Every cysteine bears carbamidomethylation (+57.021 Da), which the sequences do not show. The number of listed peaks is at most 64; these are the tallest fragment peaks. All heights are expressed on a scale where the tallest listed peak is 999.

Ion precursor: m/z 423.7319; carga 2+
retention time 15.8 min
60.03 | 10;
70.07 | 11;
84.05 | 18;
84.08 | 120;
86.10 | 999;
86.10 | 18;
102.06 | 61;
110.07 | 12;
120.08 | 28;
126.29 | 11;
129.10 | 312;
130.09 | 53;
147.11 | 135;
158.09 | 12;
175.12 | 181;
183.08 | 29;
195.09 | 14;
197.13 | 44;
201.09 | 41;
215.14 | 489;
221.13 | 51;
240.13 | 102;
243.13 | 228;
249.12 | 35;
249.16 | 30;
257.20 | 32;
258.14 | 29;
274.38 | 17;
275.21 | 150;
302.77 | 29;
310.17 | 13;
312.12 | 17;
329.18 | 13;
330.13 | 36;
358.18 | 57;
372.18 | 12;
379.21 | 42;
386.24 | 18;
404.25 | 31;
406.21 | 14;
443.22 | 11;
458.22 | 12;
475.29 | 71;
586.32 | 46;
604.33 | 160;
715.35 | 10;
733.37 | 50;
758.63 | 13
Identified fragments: {"y1+": 147.11, "y2+": 275.21, "y3+": 404.25, "y4+": 475.29, "y5+": 604.33, "y6+": 733.37, "b2+": 243.13, "b3+": 372.18, "b4+": 443.22, "y1-H2O+": 129.10, "y1-NH3+": 130.09, "y2-H2O+": 257.20, "y3-H2O+": 386.24, "y5-H2O+": 586.32, "y6-H2O++": 358.18, "a2+": 215.14, "internal-EA-H2O": 183.08, "internal-EA": 201.09, "internal-EK-H2O": 240.13, "internal-EK": 258.14, "internal-EEA-H2O": 312.12, "internal-AEK": 329.18, "internal-EEA": 330.13, "internal-EAEK": 458.22, "Imm-E-H2O": 84.05, "Imm-K-NH3": 84.08, "Imm-L/I": 86.10, "Imm-E": 102.06}
Sequence: LEEAEKK
Confidence in the match: 99%
PTMs: none
Calculated monoisotopic mass: 845.4494 Da
Mass error: -0.2 ppm
Bond coverage: 6 of 6
Measured neutral mass: 845.449 Da
Order not fixed by the main ion series: none

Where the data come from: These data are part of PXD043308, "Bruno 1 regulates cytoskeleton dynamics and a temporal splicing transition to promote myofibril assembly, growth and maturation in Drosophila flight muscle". The analysed material came from Drosophila melanogaster. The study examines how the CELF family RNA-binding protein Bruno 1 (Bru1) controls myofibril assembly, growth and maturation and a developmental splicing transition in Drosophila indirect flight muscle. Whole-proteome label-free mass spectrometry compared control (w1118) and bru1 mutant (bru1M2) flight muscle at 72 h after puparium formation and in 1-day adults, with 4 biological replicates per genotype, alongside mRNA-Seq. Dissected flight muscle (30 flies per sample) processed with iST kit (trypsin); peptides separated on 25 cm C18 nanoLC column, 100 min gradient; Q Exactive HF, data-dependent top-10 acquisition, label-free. Experimental condition: material: flight muscle. For digestion, trypsin was used. Spectra were recorded on Q Exactive HF using HCD fragmentation.